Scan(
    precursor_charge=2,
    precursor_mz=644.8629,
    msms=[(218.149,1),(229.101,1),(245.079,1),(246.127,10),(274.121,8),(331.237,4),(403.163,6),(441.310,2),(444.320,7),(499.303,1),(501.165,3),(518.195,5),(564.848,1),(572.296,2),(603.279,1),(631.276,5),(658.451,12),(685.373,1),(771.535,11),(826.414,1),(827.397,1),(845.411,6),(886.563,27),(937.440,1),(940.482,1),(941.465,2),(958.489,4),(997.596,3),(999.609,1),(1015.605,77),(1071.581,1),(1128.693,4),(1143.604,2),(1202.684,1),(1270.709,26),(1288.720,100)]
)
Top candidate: C[+57.0215]IEDLK[+86.0368]LLAK
Confidence: very likely
Alternative assignments: n/a
Mods: carbamidomethylation on C1 and hydroxyisobutyrylation on K6
Molecular formula: C57H101N13O18S
Calculated monoisotopic mass: 1287.7108 Da
Mass error: +0.3 ppm
Cleavages seen: 8 of 9
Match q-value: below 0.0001
Protein match: ATP synthase peripheral stalk subunit b, mitochondrial (Atp5pb, Q9CQQ7)
Residues: 239-248
Organism: Mus musculus
Interpreted peaks: 218.149 y(2)+ +AK, 331.237 y(3)+ +L, 444.320 y(4)+ +L, 658.451 y(5)+ +K[+86.0368], 771.535 y(6)+ +L, 886.563 y(7)+ +D, 1015.605 y(8)+ +E, 1128.693 y(9)+ +I, 564.848 y(9)++, 274.121 b(2)+ +C[+57.0215]I, 403.163 b(3)+ +E, 518.195 b(4)+ +D, 631.276 b(5)+ +L, 845.411 b(6)+ +K[+86.0368], 958.489 b(7)+ +L, 1071.581 b(8)+ +L, 997.596 y(8)-H2O+, 499.303 y(8)-H2O++, 827.397 b(6)-H2O+, 940.482 b(7)-H2O+, 941.465 b(7)-NH3+, 246.127 a(2)+, 603.279 a(5)+, 1288.720 precursor+, 245.079 int. ED, 441.310 int. LK[+86.0368]L, 572.296 int. EDLK[+86.0368]

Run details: Organism: Mus musculus. Sample conditions: material: kidney. Proteolysis: trypsin. Instrument | timsTOF Pro. Multiply charged fragments may be listed at their singly charged m/z, since the data were charge-deconvoluted.